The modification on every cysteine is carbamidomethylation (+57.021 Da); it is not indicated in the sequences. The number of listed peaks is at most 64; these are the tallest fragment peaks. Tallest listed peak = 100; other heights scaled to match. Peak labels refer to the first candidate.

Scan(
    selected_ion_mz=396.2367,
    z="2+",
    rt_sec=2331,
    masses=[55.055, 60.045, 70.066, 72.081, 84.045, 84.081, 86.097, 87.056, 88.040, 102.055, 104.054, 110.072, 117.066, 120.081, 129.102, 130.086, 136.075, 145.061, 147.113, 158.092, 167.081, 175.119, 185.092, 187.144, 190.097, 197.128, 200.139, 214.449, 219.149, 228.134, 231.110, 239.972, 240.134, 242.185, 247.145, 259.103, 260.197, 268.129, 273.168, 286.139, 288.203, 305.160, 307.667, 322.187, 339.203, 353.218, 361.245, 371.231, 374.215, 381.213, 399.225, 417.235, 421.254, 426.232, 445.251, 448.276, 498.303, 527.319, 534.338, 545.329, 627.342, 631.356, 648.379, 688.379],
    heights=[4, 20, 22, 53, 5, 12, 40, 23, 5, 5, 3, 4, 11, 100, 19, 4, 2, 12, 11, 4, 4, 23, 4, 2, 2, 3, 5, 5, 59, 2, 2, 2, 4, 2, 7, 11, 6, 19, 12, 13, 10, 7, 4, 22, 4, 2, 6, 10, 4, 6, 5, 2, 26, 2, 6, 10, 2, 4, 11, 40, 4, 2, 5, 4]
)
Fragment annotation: 147.113: y1, 260.197: y2, 361.245: y3, 448.276: y4, 545.329: y5, 273.168: y5++, 247.145: b2, 129.102: y1-H2O, 130.086: y1-NH3, 242.185: y2-H2O, 527.319: y5-H2O, 219.149: a2, 167.081: internal PS-H2O, 185.092: internal PS, 268.129: internal PST-H2O, 286.139: internal PST, 399.225: internal PSTL, 60.045: immonium S, 70.066: immonium P, 72.081: immonium V, 84.081: immonium K-NH3, 86.097: immonium L/I, 120.081: immonium F
Rank 1: VFPSTLK
Confidence: firm
PTMs: none | Calculated monoisotopic mass: 790.4589 Da | Intensity explained: 63% | Cleavages seen: 5 of 6 | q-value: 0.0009 | Protein match: Calreticulin (DPMN_030533, A0A9D4RI67) | Location: 113-119 | Species: Dreissena polymorpha | Neutral mass: 790.459 Da

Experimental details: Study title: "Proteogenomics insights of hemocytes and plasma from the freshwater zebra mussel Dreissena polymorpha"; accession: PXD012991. Derived from Dreissena polymorpha. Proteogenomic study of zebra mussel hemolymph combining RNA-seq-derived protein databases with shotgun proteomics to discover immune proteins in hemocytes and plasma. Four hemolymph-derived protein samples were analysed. Enzymatic digestion was performed using trypsin. Data were collected on Q Exactive.